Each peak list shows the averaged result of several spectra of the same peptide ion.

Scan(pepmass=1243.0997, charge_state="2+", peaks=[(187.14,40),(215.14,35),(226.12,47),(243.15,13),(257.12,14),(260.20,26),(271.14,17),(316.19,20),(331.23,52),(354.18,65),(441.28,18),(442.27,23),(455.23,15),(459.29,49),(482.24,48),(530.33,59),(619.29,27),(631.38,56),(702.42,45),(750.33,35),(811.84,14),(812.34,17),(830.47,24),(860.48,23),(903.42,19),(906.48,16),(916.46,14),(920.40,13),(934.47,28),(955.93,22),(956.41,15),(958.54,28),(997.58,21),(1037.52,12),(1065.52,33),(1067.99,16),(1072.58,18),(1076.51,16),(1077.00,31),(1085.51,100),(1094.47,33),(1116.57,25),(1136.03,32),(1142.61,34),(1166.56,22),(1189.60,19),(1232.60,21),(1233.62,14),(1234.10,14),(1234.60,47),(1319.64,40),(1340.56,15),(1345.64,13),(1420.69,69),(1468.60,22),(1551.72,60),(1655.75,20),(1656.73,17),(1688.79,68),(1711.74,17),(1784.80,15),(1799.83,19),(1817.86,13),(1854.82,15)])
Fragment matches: 187.14: a2+ | 215.14: b2+ | 226.12: internal PQ | 257.12: internal QQ | 260.20: y2+ | 271.14: internal AQA | 316.19: b3+ | 331.23: y3+ | 354.18: internal PQQ | 441.28: y4-H2O+ | 442.27: y4-NH3+ | 455.23: internal TPQQ | 459.29: y4+ | 482.24: internal PQQQ | 530.33: y5+ | 619.29: internal PQQQH | 631.38: y6+ | 702.42: y7+ | 750.33: internal PQQQHM | 830.47: y8+ | 906.48: a8+ | 916.46: b8-H2O+ | 934.47: b8+ | 958.54: y9+ | 1037.52: a9+ | 1065.52: b9+ | 1072.58: y10+ | 1076.51: y19-H2O++ | 1077.00: y19-NH3++ | 1085.51: y19++ | 1136.03: y20++ | 1166.56: b10+ | 1232.60: y11+ | 1233.62: y11+ isotope | 1234.10: prec-H2O++ | 1234.60: prec-NH3++ | 1319.64: y12+ | 1420.69: y13+ | 1551.72: y14+ | 1655.75: b14+ | 1656.73: b14+ isotope | 1688.79: y15+ | 1799.83: y16-NH3+ | 1854.82: b16+
Proposed peptide: TLTPQQQHMTSC(cam)NQQATAQALK, 99%
Elemental formula: C101H169N33O36S2
Calculated mass: 2484.1849 Da
Intensity explained: 79%
Stretches of unproven order: T1-L2, P4-Q7, L21-K22

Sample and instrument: The sample was obtained from Escherichia coli. The peptide ions were fragmented by HCD.